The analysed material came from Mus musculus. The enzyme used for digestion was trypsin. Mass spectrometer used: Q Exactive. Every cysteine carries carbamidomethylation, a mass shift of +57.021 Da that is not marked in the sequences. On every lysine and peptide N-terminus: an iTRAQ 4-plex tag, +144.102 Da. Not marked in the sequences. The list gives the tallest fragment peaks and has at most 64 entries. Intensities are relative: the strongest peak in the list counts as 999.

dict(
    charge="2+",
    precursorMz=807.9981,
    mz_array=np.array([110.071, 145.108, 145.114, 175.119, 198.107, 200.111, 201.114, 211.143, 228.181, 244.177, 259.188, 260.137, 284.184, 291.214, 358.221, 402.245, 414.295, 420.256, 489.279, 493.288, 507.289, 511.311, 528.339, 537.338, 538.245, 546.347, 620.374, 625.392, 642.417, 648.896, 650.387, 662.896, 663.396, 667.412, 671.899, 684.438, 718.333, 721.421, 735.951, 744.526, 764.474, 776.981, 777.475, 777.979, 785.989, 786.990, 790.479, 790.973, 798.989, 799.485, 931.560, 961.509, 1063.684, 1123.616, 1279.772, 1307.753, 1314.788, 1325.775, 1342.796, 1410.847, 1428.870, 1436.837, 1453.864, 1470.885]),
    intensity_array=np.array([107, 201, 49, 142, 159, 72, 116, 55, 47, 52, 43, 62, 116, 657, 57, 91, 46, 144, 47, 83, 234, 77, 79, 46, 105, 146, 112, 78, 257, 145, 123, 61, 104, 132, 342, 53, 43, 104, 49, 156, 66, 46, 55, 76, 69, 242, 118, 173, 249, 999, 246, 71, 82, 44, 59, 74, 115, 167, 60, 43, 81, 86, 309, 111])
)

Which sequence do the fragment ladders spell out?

Precursor: m/z 807.9981; charge: 2+; neutral mass: 1613.982 Da.

Reading from the C-terminal end, the y series starts at water plus a proton (19.018):
y1 291.214: +272.196 = K(+144.10)
y2 420.256: +129.042 = E
y3 507.289: +87.033 = S
y4 620.374: +113.085 = L/I
y5 721.421: +101.047 = T
y7 931.560: +210.139 = tentatively L/I + P, order unknown
y? 1314.788: +383.228 = residues not identified by this step
Mass difference, last y ion to MH+: 300.20 = R with the terminal +144.10

We read the b series from the N-terminus, starting from a proton (1.007):
b2 414.295: +413.288 = tentatively L/I + R, after taking off the terminal +144.10, order unknown
b3 528.339: +114.044 = N
b4 684.438: +156.099 = R

From b 414.295, y 1314.788 and the neutral mass: 113.09 = L/I

What the steps support is RLNR<210.139>TLSEK; they leave the rest open. Any L could be I.

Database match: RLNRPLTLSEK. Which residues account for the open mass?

Gap 210.139 -> PL (210.137)
Peptide mass: 1613.982 Da (calculated).

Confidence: 99%
Annotation:
291.214: y1
420.256: y2
507.289: y3
620.374: y4
721.421: y5
931.560: y7
1314.788: y10
414.295: b2
528.339: b3
684.438: b4
662.896: b10²⁺
402.245: y2-H2O
489.279: y3-H2O
648.896: y10-H2O²⁺
511.311: b3-NH3
667.412: b4-NH3
546.347: b8-NH3²⁺
1307.753: b10-NH3
798.989: prec-H2O²⁺
799.485: prec-NH3²⁺
211.143: internal PL
145.108: intact tag